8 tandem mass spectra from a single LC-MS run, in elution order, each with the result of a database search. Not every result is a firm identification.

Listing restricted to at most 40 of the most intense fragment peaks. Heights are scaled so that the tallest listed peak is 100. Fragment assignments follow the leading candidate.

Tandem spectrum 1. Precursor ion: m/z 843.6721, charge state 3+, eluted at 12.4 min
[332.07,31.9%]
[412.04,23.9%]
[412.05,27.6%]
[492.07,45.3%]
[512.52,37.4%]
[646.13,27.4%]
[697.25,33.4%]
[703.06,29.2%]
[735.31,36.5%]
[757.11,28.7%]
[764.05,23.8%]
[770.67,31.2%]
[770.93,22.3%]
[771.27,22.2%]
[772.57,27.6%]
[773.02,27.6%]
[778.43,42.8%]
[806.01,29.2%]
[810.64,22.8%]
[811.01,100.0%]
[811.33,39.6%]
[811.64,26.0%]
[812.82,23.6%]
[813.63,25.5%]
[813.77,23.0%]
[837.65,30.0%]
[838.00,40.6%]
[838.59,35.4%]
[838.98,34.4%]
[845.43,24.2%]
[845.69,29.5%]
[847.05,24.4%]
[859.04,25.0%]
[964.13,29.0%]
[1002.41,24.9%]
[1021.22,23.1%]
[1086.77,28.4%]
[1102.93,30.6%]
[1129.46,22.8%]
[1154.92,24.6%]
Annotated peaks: no assignments
Suggested sequence: none found

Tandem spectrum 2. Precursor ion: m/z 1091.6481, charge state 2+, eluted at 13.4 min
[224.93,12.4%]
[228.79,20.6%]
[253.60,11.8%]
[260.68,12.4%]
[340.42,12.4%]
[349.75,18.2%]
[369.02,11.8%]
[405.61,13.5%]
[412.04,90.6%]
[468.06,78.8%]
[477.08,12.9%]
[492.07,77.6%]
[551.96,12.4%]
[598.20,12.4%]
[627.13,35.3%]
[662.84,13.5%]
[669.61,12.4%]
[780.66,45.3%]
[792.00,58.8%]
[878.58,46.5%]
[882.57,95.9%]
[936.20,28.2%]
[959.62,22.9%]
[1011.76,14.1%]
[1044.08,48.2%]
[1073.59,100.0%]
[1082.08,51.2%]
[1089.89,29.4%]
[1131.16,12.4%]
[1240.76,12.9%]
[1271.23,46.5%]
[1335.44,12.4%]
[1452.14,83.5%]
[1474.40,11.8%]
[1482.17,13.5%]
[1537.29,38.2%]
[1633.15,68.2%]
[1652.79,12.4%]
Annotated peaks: 878.58 is b9 | 1240.76 is b12 +AYK
Suggested sequence: TLAGLPLLVAYKEDEIPVLK
Confidence in the match: less likely

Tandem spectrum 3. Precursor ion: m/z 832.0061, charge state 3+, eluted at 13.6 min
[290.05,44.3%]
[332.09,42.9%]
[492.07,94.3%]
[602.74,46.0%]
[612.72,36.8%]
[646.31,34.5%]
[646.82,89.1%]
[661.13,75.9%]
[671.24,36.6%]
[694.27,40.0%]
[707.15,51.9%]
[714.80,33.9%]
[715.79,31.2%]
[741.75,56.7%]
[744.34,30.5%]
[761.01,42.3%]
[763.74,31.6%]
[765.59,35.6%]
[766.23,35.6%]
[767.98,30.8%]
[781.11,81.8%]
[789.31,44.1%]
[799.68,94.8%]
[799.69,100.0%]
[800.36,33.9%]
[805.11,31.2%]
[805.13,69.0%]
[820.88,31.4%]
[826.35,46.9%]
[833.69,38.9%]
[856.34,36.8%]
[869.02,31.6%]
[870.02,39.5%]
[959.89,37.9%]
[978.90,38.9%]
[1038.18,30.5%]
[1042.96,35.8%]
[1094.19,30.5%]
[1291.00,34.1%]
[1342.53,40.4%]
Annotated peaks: no assignments
Suggested sequence: no reliable match

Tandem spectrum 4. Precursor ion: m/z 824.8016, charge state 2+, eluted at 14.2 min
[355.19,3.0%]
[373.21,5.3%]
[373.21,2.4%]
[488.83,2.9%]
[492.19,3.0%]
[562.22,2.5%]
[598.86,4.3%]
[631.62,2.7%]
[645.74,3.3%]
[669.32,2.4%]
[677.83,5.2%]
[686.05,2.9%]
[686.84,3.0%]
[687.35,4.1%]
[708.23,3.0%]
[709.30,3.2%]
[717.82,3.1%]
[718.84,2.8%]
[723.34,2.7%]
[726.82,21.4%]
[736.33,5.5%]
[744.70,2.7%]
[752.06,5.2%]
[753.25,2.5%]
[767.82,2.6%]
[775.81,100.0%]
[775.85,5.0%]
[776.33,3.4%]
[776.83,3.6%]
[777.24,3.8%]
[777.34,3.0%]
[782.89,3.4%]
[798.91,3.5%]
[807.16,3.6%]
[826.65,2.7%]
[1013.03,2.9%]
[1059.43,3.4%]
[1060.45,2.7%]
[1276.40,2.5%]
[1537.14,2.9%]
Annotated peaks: no assignments
Suggested sequence: unassigned

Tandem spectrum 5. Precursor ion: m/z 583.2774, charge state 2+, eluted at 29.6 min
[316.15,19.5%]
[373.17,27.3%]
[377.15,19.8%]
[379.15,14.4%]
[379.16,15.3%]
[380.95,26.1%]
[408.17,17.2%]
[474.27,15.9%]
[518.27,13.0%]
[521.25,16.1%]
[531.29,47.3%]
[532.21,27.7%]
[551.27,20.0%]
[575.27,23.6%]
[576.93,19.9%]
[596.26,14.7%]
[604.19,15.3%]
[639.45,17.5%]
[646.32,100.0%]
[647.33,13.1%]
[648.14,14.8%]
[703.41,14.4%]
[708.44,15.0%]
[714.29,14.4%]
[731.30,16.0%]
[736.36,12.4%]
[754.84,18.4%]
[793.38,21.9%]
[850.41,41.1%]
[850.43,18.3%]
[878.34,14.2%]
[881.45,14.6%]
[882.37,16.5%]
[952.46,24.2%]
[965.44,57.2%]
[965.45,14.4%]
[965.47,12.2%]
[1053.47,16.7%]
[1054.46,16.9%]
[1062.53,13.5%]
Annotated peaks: 793.38 is y7 | 850.41 is y8 +G | 965.44 is y9 +D | 316.15 is b3 +LSD | 373.17 is b4 +G | 878.34 is b9
Suggested sequence: LSDGDMTSALR
Confidence in the match: about even

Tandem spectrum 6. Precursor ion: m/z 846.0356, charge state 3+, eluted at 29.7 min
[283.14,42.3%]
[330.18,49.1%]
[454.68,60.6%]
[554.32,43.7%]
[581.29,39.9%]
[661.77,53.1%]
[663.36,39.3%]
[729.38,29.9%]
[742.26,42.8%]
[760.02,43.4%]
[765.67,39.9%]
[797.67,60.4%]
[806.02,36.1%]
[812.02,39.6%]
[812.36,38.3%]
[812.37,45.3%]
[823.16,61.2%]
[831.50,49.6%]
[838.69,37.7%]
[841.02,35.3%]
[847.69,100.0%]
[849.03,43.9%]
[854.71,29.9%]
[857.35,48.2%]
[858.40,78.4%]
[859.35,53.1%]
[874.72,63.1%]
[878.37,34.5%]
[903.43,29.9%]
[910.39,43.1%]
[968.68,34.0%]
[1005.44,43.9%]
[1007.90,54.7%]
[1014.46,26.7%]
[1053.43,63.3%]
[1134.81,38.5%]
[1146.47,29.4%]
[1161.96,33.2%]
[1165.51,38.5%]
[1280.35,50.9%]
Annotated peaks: no assignments
Suggested sequence: no reliable match

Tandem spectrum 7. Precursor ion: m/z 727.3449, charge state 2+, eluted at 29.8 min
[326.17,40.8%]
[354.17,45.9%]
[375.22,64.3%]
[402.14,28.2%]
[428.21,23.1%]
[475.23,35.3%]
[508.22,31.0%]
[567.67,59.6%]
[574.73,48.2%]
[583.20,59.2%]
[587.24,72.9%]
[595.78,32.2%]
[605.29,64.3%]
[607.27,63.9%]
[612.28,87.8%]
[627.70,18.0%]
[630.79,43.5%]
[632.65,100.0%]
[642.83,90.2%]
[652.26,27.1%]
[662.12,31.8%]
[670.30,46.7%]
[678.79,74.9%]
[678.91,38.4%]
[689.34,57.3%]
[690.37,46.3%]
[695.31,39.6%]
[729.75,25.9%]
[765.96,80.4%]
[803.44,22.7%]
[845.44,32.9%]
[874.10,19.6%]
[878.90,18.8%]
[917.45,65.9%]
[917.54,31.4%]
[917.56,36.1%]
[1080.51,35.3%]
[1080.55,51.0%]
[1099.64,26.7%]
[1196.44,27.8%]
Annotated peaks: 375.22 is y3 +IDK | 689.34 is y6 +QDA | 917.45 is y8 +DI | 1080.51 is y9 +Y | 652.26 is b6 | 595.78 is y10-H2O(2+)
Suggested sequence: TGSQYDIQDAIDK
Confidence in the match: highly likely

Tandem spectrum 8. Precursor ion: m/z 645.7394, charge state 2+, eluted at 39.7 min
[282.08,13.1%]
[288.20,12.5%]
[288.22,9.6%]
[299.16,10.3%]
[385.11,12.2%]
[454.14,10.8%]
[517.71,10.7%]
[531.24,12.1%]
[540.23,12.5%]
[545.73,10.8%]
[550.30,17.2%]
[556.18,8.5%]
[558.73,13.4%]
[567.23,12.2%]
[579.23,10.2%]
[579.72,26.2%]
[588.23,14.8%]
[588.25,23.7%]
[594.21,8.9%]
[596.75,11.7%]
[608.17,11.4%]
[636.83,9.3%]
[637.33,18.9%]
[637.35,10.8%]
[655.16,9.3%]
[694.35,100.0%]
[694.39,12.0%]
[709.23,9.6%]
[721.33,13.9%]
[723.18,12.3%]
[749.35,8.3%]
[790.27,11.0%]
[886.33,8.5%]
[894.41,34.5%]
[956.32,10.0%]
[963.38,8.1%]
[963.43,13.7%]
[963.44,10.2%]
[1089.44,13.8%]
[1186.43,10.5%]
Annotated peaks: 894.41 is y7 | 588.23 is y9(2+) +NS(+79.97) | 963.43 is y8-H3PO4 | 579.23 is y9-H2O(2+) | 579.72 is y9-NH3(2+) | 790.27 is b7-H3PO4 | 596.75 is precursor-H3PO4(2+)
Suggested sequence: DNS(+79.97)S(+79.97)LNPLDR
Confidence in the match: more likely than not

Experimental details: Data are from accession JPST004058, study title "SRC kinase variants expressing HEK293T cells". Species of origin: Homo sapiens. Sample conditions: strain: HEK293T; material: cell lysate; extract: TiO2 phosphopeptide enrichment. The protein sample was treated with trypsin for digestion.